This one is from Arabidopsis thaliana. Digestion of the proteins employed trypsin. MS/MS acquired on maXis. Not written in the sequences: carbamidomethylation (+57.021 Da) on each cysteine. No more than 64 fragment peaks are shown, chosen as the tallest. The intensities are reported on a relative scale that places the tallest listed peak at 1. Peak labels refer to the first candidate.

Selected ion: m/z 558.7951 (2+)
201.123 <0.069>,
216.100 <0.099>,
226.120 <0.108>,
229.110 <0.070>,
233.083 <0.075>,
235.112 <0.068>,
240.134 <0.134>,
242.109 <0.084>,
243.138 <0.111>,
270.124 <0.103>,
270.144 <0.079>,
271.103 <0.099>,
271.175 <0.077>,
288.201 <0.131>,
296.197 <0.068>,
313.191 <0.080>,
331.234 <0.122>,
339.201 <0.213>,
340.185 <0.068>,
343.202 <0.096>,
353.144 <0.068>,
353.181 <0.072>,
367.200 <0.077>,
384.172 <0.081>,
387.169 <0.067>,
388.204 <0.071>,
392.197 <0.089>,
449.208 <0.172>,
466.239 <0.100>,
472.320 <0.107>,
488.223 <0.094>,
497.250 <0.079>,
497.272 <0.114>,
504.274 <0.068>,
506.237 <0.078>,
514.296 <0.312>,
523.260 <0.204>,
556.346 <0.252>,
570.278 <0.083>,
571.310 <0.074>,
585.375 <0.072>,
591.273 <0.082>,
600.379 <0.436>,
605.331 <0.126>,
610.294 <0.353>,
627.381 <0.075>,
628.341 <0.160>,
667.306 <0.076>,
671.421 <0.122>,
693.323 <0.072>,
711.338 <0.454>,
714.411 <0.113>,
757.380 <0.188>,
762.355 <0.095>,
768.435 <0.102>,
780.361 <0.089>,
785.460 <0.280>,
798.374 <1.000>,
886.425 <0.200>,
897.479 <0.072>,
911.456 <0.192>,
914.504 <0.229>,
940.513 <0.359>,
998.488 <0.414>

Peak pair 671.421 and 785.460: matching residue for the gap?
The gap comes to 114.039. The residue that fits is asparagine (N), residue mass 114.043.

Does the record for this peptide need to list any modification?
No, there is none to report.

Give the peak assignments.
- y(2)-NH3, 271.175
- y(2), 288.201
- y(4), 472.320
- y(6), 600.379
- y(7), 671.421
- y(8)-NH3, 768.435
- y(8), 785.460
- y(9)-NH3, 897.479
- y(9), 914.504

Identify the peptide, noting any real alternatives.
AMENAGAALIR, high

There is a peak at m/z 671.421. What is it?
m/z 671.421 is labelled y(7), which refers to the last 7 residues (AGAALIR), charge 1+.

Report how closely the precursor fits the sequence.
The calculated m/z equals 558.7951; accordingly, the error equals -0.1 ppm.

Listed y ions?
y2, y4, y6, y7, y8 and y9.

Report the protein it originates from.
Chaperonin 60 subunit alpha 1, chloroplastic (CPN60A1, P21238), residues 109 to 119 (other genes whose proteins hold it: 1).